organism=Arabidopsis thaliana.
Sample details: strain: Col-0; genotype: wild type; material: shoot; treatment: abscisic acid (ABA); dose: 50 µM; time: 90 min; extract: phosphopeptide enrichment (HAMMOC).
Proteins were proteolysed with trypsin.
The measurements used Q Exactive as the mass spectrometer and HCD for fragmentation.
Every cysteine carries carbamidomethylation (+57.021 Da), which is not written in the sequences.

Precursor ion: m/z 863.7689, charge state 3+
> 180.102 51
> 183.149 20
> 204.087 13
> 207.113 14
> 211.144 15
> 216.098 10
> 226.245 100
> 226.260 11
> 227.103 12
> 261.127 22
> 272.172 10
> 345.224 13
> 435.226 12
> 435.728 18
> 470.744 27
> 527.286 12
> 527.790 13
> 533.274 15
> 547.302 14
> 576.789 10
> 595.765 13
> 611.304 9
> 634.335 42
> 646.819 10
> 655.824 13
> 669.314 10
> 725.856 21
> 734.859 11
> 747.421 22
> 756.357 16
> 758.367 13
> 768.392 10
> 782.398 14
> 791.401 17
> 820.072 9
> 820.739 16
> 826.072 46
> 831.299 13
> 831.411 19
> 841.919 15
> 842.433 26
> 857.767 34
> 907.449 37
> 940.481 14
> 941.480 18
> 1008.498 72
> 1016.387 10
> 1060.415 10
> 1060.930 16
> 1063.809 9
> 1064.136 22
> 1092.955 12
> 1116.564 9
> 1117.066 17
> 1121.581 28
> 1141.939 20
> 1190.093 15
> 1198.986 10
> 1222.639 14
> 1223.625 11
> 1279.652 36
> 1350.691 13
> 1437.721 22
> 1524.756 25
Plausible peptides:
  LPM[Oxidation]ENTLIHSSAGTLTCLSMAGIR (confidence 99%)
Theoretical neutral mass: 2588.2761 Da
Precursor mass error: +3.4 ppm
Matched intensity: 53%
Protein match: Aspartyl protease AED3 (AED3, O04496)
Protein positions: 389-412
Protein's organism: Arabidopsis thaliana
Measured neutral mass: 2588.285 Da
Order not fixed by the main ion series: E4-I8, M20-A21, G22-R24
Fragment ions: y3 = 345.224, y5 = 547.302, y6 = 634.335, y7 = 747.421, y8 = 907.449, y9 = 1008.498, y10 = 1121.581, y11 = 1222.639, y12 = 1279.652, y13 = 1350.691, y14 = 1437.721, y15 = 1524.756, y16 2+ = 831.411, y21 2+ = 1116.564, y23 3+ = 826.072, b2 = 211.144, b9 2+ = 533.274, b10 2+ = 576.789, b12 2+ = 655.824, b14 2+ = 734.859, b15 2+ = 791.401, b16 2+ = 841.919, b11-H2O 2+ = 611.304, b12-H2O 2+ = 646.819, b14-H2O 2+ = 725.856, b15-H2O 2+ = 782.398, a2 = 183.149, precursor-CH4SO 3+ = 842.433, precursor-H2O 3+ = 857.767, NT internal = 216.098, y21 2+ isotope = 1117.066